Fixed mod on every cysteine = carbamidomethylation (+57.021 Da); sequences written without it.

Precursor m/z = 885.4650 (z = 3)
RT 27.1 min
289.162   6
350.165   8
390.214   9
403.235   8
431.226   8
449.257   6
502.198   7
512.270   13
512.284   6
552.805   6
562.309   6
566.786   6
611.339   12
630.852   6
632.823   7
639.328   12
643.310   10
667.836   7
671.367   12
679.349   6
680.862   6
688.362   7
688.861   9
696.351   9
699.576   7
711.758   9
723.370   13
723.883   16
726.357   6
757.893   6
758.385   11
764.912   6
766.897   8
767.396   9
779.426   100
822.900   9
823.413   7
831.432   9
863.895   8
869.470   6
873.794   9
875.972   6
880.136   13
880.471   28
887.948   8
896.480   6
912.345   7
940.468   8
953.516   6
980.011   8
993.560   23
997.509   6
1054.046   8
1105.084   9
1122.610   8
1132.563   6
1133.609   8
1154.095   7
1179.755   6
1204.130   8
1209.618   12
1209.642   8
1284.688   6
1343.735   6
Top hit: TFTVTEKPEVID[Methyl]ASELTPAVTTYK
Match confidence: 15%
Alternatives: TFTVTE[Methyl]KPEVIDASELTPAVTTYK 10%; TFTVTEKPE[Methyl]VIDASELTPAVTTYK 10%
Localization is not certain.
Peaks accounted for (top candidate):
350.165,b3+
390.214,y7++
431.226,b4-H2O+
512.270,y4+
552.805,y10-H2O++
611.339,y5+
679.349,b12-NH3++
696.351,y13-H2O++
723.370,b13++
757.893,b14-H2O++
758.385,b14-NH3++
766.897,b14++
767.396,b14++ iso1
779.426,y7+
822.900,b15-NH3++
831.432,b15++
875.972,y16++
880.471,y8+
887.948,b16++
980.011,y18-NH3++
993.560,y9+
1122.610,y10+
1209.642,y11+

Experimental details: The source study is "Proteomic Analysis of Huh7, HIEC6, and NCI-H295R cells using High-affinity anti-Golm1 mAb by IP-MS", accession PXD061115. Material from Homo sapiens was analysed. Recorded for this sample: strain: NCI-H295R; treatment: anti-Golm1 (GP73) antibody pull-down; extract: immunoprecipitation. Digestion was done with trypsin. Data acquired on Bruker Daltonics timsTOF series.